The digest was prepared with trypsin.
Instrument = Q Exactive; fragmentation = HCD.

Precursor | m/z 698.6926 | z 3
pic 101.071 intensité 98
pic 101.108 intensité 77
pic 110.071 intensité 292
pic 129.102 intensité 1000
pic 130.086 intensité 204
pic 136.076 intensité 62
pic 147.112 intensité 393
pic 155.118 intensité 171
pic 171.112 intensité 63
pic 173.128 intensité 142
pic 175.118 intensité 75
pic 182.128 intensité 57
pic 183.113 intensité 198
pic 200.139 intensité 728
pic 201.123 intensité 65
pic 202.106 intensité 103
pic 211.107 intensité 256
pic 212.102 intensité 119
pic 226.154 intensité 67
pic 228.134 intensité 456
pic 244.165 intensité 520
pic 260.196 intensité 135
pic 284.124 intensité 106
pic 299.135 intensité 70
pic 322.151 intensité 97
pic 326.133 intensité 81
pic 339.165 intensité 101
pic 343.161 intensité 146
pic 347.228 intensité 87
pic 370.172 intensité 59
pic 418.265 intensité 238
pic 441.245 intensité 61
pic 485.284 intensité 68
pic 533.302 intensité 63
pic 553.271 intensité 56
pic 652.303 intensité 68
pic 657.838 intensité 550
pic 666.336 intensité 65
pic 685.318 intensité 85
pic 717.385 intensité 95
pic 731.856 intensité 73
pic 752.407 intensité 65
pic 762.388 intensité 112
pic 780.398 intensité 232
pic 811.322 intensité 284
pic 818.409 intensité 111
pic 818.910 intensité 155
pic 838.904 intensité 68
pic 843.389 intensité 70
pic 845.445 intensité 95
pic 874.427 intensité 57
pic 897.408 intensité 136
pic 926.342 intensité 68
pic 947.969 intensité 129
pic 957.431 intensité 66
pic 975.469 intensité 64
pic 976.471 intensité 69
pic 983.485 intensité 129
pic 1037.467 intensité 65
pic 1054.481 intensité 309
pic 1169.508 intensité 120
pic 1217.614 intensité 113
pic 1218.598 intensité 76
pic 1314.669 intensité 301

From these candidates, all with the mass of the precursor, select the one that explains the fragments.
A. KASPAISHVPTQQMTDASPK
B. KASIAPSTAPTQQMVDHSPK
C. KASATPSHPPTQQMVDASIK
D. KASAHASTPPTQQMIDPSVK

The peptide is KASATPSHPPTQQMVDASIK (C). In terms of matched b and y ions, the counts are 6 for A, 5 for B, 16 for C and 4 for D.

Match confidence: very strong
Annotation: {"101.071": "Q immonium", "101.108": "a1", "110.071": "H immonium", "129.102": "y1-H2O", "130.086": "y1-NH3", "147.112": "y1", "182.128": "b2-H2O", "183.113": "b2-NH3", "200.139": "b2", "201.123": "y4-NH3²⁺", "260.196": "y2", "322.151": "int(PSH)", "347.228": "y3", "418.265": "y4", "441.245": "b5-H2O", "657.838": "y12²⁺", "666.336": "b13²⁺", "731.856": "b14²⁺", "752.407": "a8", "762.388": "b8-H2O", "780.398": "b8", "818.409": "y15²⁺", "818.910": "y15²⁺ M+1", "838.904": "b16²⁺", "874.427": "b17²⁺", "947.969": "y18²⁺", "983.485": "y19²⁺", "1217.614": "y11", "1314.669": "y12"}